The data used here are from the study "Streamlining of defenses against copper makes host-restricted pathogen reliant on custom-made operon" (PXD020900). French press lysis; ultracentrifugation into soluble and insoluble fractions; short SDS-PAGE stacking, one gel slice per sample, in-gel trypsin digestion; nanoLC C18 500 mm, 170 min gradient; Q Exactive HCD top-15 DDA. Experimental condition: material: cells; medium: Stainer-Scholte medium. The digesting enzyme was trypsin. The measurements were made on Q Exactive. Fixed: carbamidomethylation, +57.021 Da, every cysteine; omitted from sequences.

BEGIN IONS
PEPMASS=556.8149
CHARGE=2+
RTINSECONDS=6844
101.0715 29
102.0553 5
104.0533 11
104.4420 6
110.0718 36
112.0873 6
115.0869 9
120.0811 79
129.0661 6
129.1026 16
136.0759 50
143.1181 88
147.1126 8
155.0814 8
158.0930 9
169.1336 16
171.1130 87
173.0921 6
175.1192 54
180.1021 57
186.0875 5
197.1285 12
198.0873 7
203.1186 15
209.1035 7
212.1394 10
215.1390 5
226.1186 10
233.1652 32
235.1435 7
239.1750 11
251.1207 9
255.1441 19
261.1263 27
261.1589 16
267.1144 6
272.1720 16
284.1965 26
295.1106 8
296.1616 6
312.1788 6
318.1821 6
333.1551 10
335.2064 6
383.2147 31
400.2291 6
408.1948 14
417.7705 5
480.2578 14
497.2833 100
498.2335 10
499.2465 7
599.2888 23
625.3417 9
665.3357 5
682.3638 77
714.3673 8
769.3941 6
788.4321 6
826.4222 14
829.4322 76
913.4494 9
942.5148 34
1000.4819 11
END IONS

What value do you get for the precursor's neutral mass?
1111.615 Da [(m/z − 1.00728) × 2].

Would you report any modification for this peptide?
No, there is none to report.

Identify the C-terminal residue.
R, that is, arginine.

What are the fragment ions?
* 175.1192 = y1 +R
* 272.1720 = y2 +P
* 400.2291 = y4 +GA
* 497.2833 = y5 +P
* 625.3417 = y6 +Q
* 682.3638 = y7 +G
* 829.4322 = y8 +F
* 942.5148 = y9 +L
* 171.1130 = b2 +AV
* 284.1965 = b3 +L
* 158.0930 = y1-NH3
* 255.1441 = y2-NH3
* 480.2578 = y5-NH3
* 665.3357 = y7-NH3
* 143.1181 = a2
* 129.0661 = internal GA
* 155.0814 = internal PG
* 186.0875 = internal GQ
* 226.1186 = internal QP
* 233.1652 = internal LF-CO
* 261.1589 = internal LF
* 318.1821 = internal LFG
* 333.1551 = internal FGQ
* 101.0715 = Q immonium
* 112.0873 = R-NH3 immonium
* 120.0811 = F immonium

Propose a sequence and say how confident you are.
AVLFGQPGAPR
Chance of being right: 99%
Competing matches: none
Probable co-eluting peptide: LM[Oxidation]FMQSSGGLTDAHR (3+, m/z 556.26): b2 261.1263, y2 312.1788, y3 383.2147, b3 408.1948, y5 599.2888, y7 769.3941, y8 826.4222, y9 913.4494, y10 1000.4819